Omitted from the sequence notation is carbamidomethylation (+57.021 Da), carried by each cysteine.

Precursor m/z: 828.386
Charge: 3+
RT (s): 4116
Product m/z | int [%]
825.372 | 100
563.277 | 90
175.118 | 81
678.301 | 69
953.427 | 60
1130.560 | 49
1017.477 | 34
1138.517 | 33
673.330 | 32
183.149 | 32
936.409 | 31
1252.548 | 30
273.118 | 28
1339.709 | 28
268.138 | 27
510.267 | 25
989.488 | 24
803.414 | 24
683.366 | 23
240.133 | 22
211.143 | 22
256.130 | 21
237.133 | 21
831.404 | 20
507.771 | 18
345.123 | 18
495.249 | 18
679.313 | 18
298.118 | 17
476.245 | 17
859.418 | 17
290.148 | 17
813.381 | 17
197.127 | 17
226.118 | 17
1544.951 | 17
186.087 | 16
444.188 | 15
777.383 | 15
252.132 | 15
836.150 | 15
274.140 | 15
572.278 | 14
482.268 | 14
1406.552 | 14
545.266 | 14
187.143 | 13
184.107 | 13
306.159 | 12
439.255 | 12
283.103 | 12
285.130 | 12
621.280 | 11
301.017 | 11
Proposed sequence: TATVHYTGWLTNGQQFDSSVDR - secure
Elemental formula: C108H159N31O37 | Share of listed intensity explained: 62% | Taxon: Nitrospira moscoviensis | Precursor neutral mass: 2482.136 Da | Order not shown by the fragments: T1-T3, V4-H5, T7-G8, G13-Q14, S19-V20
Peak labels: y1 (175.118), internal GQ (186.087), internal VH (237.133), b3-18 (256.130), y2-17 (273.118), b3 (274.140), y2 (290.148), y4 (476.245), a5 (482.268), b5 (510.267), y5-18 (545.266), y5 (563.277), b6 (673.330), y6 (678.301), b8-18 (813.381), y7 (825.372), b8 (831.404), y8-17 (936.409), y8 (953.427), a9 (989.488), b9 (1017.477), b10 (1130.560), y10 (1138.517), y11 (1252.548)

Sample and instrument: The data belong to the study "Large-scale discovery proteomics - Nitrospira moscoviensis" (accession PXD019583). The analysed material came from Nitrospira moscoviensis. Sample details: run type: fraction series; strain: M-1; genome: NZ_CP011801.1; material: cells; medium: NOB mineral salts medium with nitrite; setting: membrane bioreactor, steady state; extract: soluble protein fraction, high pH reversed-phase fractionated; fraction: high pH fraction 6. Digestion enzyme: trypsin. Measurements were performed with Q Exactive as the instrument.